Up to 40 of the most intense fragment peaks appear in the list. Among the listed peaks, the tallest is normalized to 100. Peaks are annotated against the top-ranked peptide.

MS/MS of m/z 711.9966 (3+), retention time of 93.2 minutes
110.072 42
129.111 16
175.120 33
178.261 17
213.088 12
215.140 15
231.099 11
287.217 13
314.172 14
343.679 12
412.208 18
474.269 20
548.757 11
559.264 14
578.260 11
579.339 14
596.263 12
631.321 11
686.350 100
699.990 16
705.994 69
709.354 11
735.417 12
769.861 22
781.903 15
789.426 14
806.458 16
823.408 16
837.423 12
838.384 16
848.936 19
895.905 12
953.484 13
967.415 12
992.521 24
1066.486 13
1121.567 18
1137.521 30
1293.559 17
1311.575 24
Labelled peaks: 110.072 -> Imm-H | 175.120 -> y1 | 213.088 -> b2-H2O | 215.140 -> internal TL | 231.099 -> b2 | 314.172 -> internal LAE | 343.679 -> y6^2 | 412.208 -> y7^2 | 474.269 -> y4 | 548.757 -> y10^2 | 578.260 -> b5-H2O | 686.350 -> y6 | 705.994 -> precursor-H2O^3 | 709.354 -> b6 | 769.861 -> y14^2 | 823.408 -> y7 | 838.384 -> y15^2 | 895.905 -> y16^2 | 1293.559 -> b12-H2O | 1311.575 -> b12
Proposed peptide: ETLDHLAEESAN[+0.9840]HPDLADR
Conf.: highly likely, 95%
Elemental formula: C88H136N26O36
Theoretical neutral mass: 2132.9611 Da
Cleavages seen: 10 of 18
Species: Rhizobium etli
Residues the ladder does not order: E1-T2, A7-E9, S10-N12, P14-D15, L16-D18

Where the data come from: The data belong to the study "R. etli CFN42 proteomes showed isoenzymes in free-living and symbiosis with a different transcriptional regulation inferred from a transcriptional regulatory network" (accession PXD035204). Source organism: Rhizobium etli CFN 42. Recorded for this sample: strain: CFN42; material: bacteroids from root nodules; setting: symbiosis with Phaseolus vulgaris; time: 18 days post-inoculation. Cleavage enzyme: trypsin. Recorded with HCD fragmentation (instrument: LTQ).